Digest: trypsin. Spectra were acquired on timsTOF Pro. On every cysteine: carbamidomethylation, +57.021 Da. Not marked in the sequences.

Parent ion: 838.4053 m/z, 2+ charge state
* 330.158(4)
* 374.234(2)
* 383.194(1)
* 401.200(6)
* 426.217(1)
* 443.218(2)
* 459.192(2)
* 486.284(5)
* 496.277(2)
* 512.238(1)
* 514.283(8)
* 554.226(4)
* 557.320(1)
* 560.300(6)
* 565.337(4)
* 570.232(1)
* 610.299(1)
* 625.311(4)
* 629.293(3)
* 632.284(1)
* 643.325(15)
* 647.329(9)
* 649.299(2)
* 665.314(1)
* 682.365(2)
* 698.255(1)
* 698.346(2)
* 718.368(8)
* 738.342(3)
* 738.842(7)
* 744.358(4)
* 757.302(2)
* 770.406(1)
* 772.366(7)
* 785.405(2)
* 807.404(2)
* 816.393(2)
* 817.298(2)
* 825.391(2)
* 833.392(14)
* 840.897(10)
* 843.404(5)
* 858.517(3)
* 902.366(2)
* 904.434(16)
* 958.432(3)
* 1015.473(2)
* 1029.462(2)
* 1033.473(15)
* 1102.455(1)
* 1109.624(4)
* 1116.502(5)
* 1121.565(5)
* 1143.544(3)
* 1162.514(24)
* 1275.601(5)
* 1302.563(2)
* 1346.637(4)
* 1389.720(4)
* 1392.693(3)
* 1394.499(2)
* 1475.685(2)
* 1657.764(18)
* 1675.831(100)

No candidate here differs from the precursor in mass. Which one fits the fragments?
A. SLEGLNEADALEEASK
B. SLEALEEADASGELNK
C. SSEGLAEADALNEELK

SLEALEEADASGELNK, labeled B. Counting the matched b and y ions gives 3 for A, 21 for B and 0 for C.

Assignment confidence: high, 99%
Interpreted peaks: 1162.514 [y11]; 904.434 [y9]; 1033.473 [y10]; 643.325 [b6]; 833.392 [y8]; 647.329 [y6]; 718.368 [y7]; 514.283 [b5]; 772.366 [b7]; 401.200 [b4]; 560.300 [y5]; 1275.601 [y12]; 1116.502 [b11]; 843.404 [b8]; 625.311 [b6-H2O]; 1346.637 [y13]; 629.293 [y12-H2O++]; 738.342 [y14++]; 958.432 [b9]; 1029.462 [b10]; 1015.473 [y10-H2O]; 1475.685 [y14]; 1302.563 [b13]; 374.234 [y3]; 496.277 [b5-H2O]; 825.391 [b8-H2O]; 383.194 [b4-H2O]; 665.314 [y13-NH3++]